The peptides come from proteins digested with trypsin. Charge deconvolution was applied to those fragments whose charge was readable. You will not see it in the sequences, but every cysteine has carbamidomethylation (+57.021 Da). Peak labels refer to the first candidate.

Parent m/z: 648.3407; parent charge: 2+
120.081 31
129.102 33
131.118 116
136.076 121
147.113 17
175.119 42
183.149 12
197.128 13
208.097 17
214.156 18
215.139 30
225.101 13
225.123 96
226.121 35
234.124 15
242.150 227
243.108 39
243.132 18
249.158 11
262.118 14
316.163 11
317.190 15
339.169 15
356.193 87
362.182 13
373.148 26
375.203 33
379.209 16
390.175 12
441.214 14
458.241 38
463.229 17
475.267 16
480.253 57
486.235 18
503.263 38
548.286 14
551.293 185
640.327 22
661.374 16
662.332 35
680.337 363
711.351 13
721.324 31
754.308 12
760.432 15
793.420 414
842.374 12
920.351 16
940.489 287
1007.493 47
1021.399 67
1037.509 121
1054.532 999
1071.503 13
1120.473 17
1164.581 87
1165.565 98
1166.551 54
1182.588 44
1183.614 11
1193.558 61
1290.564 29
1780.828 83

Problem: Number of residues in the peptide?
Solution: 11 residues in total.

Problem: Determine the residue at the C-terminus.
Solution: That is arginine (R).

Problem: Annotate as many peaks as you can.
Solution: [(120.081, "imm F"), (175.119, "y1"), (214.156, "a2"), (215.139, "int IE-CO"), (225.123, "b2-NH3"), (234.124, "int NF-CO"), (242.150, "b2"), (243.108, "int QN"), (243.132, "int IE"), (262.118, "int NF"), (339.169, "b3-NH3"), (356.193, "b3"), (362.182, "y3-NH3"), (375.203, "int NFI"), (379.209, "y3"), (390.175, "int QNF"), (463.229, "y4-NH3"), (475.267, "a4"), (480.253, "y4"), (486.235, "b4-NH3"), (503.263, "b4"), (551.293, "y5"), (662.332, "y6-H2O"), (680.337, "y6"), (793.420, "y7"), (940.489, "y8"), (1037.509, "y9-NH3"), (1054.532, "y9"), (1164.581, "y10-H2O"), (1165.565, "y10-NH3"), (1182.588, "y10")]

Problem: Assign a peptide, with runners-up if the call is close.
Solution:
1. IQNFIEATGFR - almost certain